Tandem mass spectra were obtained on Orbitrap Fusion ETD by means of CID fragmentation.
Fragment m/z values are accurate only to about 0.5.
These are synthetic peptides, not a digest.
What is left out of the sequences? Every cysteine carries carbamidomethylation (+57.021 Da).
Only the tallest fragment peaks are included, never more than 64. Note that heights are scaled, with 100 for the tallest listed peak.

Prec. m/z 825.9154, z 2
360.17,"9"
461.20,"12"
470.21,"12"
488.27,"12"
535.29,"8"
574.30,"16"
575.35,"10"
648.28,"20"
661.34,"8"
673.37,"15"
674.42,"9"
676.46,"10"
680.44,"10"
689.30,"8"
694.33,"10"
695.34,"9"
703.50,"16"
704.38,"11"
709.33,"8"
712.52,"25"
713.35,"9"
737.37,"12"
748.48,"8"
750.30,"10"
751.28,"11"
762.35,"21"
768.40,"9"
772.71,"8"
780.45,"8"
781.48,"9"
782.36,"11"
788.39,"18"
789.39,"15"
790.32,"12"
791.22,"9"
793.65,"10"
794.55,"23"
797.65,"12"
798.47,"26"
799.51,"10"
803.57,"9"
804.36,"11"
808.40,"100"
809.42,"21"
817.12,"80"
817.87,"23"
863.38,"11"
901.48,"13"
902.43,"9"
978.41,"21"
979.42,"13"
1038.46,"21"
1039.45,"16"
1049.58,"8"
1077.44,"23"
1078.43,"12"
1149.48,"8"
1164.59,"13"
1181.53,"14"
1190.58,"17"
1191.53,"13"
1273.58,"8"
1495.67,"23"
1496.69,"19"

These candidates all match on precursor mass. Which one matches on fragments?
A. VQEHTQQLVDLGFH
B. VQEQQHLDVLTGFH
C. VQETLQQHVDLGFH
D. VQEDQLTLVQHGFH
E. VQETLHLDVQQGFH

The answer is VQEQQHLDVLTGFH, option B. Matched b and y fragment ions: 6 for A, 16 for B, 6 for C, 8 for D and 7 for E.

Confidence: 99%
Fragment annotation:
360.17 → y3
461.20 → y4
574.30 → y5
673.37 → y6
674.42 → y6 M+1
712.52 → y12++
748.48 → b13++
750.30 → b6
788.39 → y7
817.12 → prec-H2O++
863.38 → b7
901.48 → y8
902.43 → y8 M+1
978.41 → b8
979.42 → b8 M+1
1038.46 → y9
1039.45 → y9 M+1
1049.58 → a9
1077.44 → b9
1078.43 → b9 M+1
1190.58 → b10
1191.53 → b10 M+1
1273.58 → b11-H2O
1495.67 → b13
1496.69 → b13 M+1